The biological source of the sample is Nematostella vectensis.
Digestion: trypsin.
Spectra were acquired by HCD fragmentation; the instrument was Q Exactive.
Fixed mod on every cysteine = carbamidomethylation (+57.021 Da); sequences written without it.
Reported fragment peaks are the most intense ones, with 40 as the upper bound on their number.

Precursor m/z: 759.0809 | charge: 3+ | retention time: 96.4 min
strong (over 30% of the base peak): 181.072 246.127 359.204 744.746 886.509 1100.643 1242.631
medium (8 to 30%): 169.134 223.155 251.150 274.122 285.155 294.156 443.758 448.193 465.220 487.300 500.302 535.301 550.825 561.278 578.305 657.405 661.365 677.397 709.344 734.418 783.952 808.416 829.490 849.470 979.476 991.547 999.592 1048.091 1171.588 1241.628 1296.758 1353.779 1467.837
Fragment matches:
ion	m/z
y3 +PSR	359.204
y4 +K	487.300
y6 +GL	657.405
y8 +AT	829.490
y9 +G	886.509
y9++	443.758
y10 +L	999.592
y10++	500.302
y11 +T	1100.643
y11++	550.825
y13 +PV	1296.758
y14 +G	1353.779
y14++	677.397
y15 +N	1467.837
y15++	734.418
y16++ +V	783.952
y17++ +M	849.470
y20++ +GNI	991.547
y20+++	661.365
y21++ +I	1048.091
b1 +[Carbamyl]-H	181.072
b2 +I	294.156
b4 +GN	465.220
b5 +I	578.305
b6 +M	709.344
b7 +V	808.416
b9 +NG	979.476
b4-NH3	448.193
b5-NH3	561.278
int IGN	285.155
Putative IDs:
1. [Carbamyl]-HIGNIMVNGPVTLGATGLKPSR (probable, 90%)
Modifications: carbamylation on the N-terminus
Formula: C98H167N31O29S
Mass error: -2.5 ppm
Explained intensity: 76%
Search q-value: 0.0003
From protein: Pyruvate carboxylase (NEMVEDRAFT_v1g178585, A7RIZ1)
Taxon: Nematostella vectensis